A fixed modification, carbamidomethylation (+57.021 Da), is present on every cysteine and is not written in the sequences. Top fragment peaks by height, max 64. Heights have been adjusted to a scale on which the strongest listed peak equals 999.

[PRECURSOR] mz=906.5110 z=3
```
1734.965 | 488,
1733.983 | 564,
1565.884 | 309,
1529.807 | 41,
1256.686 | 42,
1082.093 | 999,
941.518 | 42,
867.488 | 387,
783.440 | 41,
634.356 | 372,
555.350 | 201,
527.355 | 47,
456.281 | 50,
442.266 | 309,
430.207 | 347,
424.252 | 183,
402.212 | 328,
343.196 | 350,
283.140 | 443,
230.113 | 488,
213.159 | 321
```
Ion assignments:
213.16,b2
230.11,int TQ
283.14,int PAN
343.20,int LTQ
424.25,b4-18
430.21,int PANF
442.27,b4
456.28,int LTQL
527.36,a5
555.35,b5
634.36,y6
783.44,y14^2
867.49,y16^2
1082.09,y20^2
1256.69,y11
1565.88,y14
1733.98,y16
Match: VLTQLPANFPAPIVLIQHMPAAFTK
Certainty: 0.90
Formula: C129H205N31O31S
Theoretical neutral mass: 2716.5138 Da
Precursor mass error: -1.0 ppm
Order not shown by the fragments: V1-L2, T3-Q4, P6-F9, P10-A11, P12-V14, L15-M19, P20-K25

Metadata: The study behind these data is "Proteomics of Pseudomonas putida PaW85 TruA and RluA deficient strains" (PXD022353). Sample: Pseudomonas putida KT2440. Sample conditions: strain: PaW85 (KT2440 isogenic); material: whole cells; genotype: wild type; medium: M9 glucose + casamino acids; time: mid-log phase. Digest: trypsin. Instrument = LTQ Orbitrap XL.